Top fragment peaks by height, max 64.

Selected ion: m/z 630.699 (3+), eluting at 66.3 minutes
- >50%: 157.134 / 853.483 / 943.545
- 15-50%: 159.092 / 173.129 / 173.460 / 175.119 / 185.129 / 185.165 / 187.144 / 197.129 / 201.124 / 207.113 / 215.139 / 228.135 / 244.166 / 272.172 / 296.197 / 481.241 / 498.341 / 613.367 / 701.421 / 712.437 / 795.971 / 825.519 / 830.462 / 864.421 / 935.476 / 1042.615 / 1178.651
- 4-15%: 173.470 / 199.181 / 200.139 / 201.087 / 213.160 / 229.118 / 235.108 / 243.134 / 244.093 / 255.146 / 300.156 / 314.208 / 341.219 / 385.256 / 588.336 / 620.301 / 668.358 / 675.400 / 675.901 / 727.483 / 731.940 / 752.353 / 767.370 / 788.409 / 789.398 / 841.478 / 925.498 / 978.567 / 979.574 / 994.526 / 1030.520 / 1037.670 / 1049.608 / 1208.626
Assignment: AIN[+0.9840]QIRPLAAEVDLIPR - 99%
Modified residues: deamidation on N3
Calculated mass: 1889.0734 Da
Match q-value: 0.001
Residues the ladder does not order: A1-I2, R6-A9
Fragment annotation: 157.134 a2 | 175.119 y1 | 185.129 b2 | 255.146 y2-NH3 | 272.172 y2 | 300.156 b3 | 385.256 y3 | 498.341 y4 | 613.367 y5 | 675.400 y12²⁺ | 675.901 y12²⁺ isotope | 712.437 y6 | 731.940 y13²⁺ | 795.971 y14²⁺ | 841.478 y7 | 853.483 y15²⁺ | 978.567 b9 | 979.574 b9 isotope | 1049.608 b10 | 1178.651 b11

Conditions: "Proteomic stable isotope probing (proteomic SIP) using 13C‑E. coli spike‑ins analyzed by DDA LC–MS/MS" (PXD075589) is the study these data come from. Recorded for this sample: organism: mouse gut microbiome with Escherichia coli spike-in; material: feces peptides spiked with E. coli peptides; treatment: 13C-labeled E. coli peptide spike-in; dose: 2 atom% 13C. Protease: trypsin. Fragment spectra were generated by HCD and measured on Orbitrap Fusion.